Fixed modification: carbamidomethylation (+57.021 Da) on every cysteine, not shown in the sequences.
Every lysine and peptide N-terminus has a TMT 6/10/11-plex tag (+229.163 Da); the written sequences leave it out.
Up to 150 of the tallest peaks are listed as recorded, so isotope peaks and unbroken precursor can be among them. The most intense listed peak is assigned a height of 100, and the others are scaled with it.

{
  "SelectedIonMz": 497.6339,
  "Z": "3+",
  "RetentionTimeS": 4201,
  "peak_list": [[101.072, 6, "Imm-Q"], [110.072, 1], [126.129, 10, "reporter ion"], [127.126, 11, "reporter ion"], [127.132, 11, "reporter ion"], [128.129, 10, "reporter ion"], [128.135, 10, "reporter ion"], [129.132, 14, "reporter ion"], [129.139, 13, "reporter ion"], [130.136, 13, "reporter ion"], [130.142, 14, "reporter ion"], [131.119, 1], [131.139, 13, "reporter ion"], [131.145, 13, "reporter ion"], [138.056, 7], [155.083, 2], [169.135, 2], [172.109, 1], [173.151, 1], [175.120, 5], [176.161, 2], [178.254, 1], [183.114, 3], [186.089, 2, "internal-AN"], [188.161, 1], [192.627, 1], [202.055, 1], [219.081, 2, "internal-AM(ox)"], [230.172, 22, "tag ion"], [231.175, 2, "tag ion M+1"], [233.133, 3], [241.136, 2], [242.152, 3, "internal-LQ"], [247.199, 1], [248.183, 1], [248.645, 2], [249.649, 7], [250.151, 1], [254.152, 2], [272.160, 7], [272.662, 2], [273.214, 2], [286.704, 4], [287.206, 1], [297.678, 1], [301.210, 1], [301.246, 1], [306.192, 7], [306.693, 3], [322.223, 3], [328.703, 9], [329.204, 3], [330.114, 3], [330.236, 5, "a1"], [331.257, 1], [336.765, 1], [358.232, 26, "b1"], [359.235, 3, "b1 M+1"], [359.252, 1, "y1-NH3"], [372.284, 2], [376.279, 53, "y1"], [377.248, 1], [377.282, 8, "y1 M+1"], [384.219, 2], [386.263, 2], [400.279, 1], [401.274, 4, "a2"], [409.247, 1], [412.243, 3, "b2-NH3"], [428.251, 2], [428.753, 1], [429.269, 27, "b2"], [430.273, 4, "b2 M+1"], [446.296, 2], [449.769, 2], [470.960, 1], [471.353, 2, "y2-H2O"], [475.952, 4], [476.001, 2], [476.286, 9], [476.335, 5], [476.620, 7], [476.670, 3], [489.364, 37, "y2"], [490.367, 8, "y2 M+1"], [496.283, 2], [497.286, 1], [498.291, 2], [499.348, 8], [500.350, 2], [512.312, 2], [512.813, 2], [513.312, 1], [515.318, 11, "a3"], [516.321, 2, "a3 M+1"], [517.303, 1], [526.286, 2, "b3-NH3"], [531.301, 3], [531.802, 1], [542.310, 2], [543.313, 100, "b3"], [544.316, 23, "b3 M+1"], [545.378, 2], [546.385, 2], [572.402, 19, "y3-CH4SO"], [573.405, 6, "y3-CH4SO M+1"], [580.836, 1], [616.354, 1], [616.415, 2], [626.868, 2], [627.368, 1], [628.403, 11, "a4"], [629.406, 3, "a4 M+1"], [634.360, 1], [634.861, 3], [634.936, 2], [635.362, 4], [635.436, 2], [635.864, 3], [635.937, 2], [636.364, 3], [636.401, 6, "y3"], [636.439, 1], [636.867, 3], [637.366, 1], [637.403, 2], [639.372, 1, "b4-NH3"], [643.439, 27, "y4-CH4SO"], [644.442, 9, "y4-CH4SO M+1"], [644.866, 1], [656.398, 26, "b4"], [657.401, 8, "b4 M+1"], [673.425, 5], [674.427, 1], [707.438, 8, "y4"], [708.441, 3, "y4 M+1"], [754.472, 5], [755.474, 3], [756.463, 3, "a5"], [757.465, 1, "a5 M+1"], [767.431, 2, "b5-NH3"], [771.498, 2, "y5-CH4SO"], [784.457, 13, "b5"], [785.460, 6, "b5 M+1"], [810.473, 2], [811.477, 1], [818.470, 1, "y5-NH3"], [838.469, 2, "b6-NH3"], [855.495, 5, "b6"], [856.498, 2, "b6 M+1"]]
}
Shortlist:
  QANLQAM(ox)IK (confidence 99%)
Chemical formula: C59[13C]8H117N15[15N]2O18S | Calculated monoisotopic mass: 1489.8692 Da | Mass error: +7.1 ppm | Cleavages seen: 8 of 8 | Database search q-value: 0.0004 | Neutral mass: 1489.880 Da | Residues whose order the peaks leave open: none

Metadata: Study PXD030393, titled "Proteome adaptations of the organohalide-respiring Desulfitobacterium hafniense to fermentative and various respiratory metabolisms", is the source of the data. The sample material stems from Desulfitobacterium hafniense DCB-2. Conditions of this sample: strain: DCB-2; material: cells; extract: OFF-Gel peptide fraction; fraction: 12. Peptides were generated by digestion with trypsin. Precursors were fragmented using HCD; instrument: Orbitrap Fusion Lumos.